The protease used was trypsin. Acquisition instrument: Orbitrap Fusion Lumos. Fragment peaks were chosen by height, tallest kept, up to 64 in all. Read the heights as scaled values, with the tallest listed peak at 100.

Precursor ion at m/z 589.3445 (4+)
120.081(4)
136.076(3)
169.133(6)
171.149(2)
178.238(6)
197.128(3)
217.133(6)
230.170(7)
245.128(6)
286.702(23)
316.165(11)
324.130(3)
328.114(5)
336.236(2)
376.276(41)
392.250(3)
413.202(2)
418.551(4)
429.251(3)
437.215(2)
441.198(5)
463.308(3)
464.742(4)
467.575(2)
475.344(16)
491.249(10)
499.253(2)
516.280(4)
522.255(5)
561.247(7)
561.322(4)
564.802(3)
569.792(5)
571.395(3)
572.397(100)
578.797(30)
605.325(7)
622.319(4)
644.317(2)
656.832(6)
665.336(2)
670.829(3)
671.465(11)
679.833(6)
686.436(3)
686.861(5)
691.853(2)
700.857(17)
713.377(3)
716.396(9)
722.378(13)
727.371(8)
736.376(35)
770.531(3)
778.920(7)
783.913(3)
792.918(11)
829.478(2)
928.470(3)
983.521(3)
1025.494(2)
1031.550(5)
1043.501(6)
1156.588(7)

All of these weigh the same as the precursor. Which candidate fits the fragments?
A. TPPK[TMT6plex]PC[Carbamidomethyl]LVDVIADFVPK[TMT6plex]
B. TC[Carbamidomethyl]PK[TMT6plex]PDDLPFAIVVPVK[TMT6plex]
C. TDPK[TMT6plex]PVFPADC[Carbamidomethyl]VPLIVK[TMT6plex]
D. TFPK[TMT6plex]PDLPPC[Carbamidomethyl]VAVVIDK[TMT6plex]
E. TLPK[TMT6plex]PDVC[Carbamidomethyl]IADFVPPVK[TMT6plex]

Answer: B

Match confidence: confident
Assignments:
* 572.397 = y3
* 376.276 = y1
* 736.376 = b11++
* 578.797 = b8++
* 286.702 = y3++
* 700.857 = b10++
* 475.344 = y2
* 671.465 = y4
* 316.165 = internal-PFA
* 792.918 = b12++
* 716.396 = b4
* 727.371 = b11-H2O++
* 230.170 = whole tag
* 1156.588 = b8
* 245.128 = internal-PF
* 1043.501 = b7
* 169.133 = internal-VP-CO
* 217.133 = internal-PF-CO
* 328.114 = internal-PDD
* 441.198 = internal-PDDL
* 569.792 = b8-H2O++
* 522.255 = b7++
* 120.081 = imm(F)
* 464.742 = b6++
* 928.470 = b6
* 770.531 = y5
* 197.128 = internal-VP
* 783.913 = b12-H2O++
* 429.251 = internal-LPFA
* 691.853 = b10-H2O++
* 336.236 = y4++
* 1025.494 = b7-H2O